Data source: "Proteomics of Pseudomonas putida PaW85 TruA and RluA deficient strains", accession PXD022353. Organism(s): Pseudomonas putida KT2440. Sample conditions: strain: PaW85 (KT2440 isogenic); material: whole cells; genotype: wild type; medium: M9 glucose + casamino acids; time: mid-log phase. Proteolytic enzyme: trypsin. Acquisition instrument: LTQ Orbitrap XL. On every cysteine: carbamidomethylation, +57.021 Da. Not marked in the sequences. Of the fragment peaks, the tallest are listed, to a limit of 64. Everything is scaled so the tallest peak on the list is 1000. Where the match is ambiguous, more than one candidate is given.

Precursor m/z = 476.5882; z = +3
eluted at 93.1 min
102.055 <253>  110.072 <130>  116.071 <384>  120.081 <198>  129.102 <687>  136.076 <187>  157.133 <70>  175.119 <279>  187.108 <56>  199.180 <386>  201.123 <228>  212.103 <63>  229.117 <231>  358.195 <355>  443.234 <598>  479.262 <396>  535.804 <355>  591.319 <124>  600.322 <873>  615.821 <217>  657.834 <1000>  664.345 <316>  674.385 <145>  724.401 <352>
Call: LDELLEGPTRER
How sure: 0.99
Mods: none
Elemental formula: C60H102N18O22
Calculated mass: 1426.7416 Da
Share of listed intensity explained: 60%
Bonds covered: 6 of 11
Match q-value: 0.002
Labelled peaks:
m/z 102.055: imm E
m/z 175.119: y1
m/z 201.123: a2
m/z 229.117: b2
m/z 358.195: y6++
m/z 443.234: y3-NH3
m/z 479.262: y8++
m/z 535.804: y9++
m/z 591.319: y10-H2O++
m/z 600.322: y10++
m/z 657.834: y11++